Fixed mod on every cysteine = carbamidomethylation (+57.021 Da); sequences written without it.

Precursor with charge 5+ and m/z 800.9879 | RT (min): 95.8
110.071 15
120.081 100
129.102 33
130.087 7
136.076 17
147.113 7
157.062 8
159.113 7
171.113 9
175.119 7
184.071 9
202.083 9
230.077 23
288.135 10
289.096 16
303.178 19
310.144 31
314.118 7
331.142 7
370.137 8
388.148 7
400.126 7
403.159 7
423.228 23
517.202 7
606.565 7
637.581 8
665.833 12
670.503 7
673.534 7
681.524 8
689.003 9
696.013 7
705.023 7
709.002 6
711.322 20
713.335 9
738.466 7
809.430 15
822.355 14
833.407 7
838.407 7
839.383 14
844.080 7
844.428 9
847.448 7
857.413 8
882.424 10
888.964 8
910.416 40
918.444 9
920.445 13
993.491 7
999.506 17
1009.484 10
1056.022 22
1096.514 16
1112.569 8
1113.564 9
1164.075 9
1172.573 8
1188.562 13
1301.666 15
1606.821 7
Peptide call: NDGTFIGYKERPQDVDQREAPLNNFSVAQCQLM(diox)K, 0.40
Assigned peaks: 120.081 -> imm(F), 129.102 -> y1-H2O, 130.087 -> y1-NH3, 136.076 -> imm(Y), 147.113 -> y1, 171.113 -> int(IG), 202.083 -> a2, 230.077 -> b2, 289.096 -> int(QC), 310.144 -> y2, 370.137 -> b4-H2O, 388.148 -> b4, 423.228 -> y3, 517.202 -> b5-H2O, 711.322 -> y5, 822.355 -> y6-NH3, 839.383 -> y6, 844.080 -> b22 3+, 910.416 -> y7, 918.444 -> b16 2+, 1009.484 -> y8, 1096.514 -> y9

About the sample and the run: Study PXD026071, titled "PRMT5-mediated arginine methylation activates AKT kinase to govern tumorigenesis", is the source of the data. The sample was taken from Homo sapiens. The protein sample was treated with trypsin for digestion. Measured on Orbitrap Fusion Lumos (HCD).